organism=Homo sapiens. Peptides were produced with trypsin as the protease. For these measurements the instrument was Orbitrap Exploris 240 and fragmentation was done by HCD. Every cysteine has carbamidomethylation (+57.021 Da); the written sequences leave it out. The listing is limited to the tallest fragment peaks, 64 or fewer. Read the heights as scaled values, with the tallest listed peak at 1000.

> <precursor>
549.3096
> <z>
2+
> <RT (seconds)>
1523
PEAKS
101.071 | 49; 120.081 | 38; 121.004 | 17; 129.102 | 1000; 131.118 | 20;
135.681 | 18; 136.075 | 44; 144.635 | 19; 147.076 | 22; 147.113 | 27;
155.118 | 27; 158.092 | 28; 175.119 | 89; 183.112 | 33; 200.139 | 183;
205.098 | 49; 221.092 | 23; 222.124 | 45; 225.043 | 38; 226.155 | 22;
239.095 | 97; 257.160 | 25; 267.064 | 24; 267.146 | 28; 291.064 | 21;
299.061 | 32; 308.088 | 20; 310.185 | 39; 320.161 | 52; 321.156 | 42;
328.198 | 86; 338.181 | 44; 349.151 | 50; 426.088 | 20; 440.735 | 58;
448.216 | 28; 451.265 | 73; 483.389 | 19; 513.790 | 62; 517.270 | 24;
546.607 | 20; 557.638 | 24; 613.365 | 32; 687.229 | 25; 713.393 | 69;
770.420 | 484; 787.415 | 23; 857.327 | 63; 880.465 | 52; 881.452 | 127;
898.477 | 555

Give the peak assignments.
101.071 is Imm-Q | 136.075 is Imm-Y | 158.092 is y1-NH3 | 175.119 is y1 | 183.112 is b2-NH3 | 200.139 is b2 | 221.092 is internal-GY | 257.160 is internal-KQ | 310.185 is b3-H2O | 320.161 is internal-GYV | 321.156 is y2-NH3 | 328.198 is b3 | 338.181 is y2 | 349.151 is internal-QGY | 448.216 is internal-QGYV | 451.265 is y3 | 513.790 is y8++ | 713.393 is y5 | 770.420 is y6 | 881.452 is y7-NH3 | 898.477 is y7

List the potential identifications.
AKQGYVIYR - 0.99

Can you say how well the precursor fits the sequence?
Theory gives m/z 549.3087; the error is then +1.6 ppm.

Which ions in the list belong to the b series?
b2 and b3.

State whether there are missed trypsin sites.
1, on the C-terminal side of K2.

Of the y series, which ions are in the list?
y1, y2, y3, y5, y6, y7 and y8.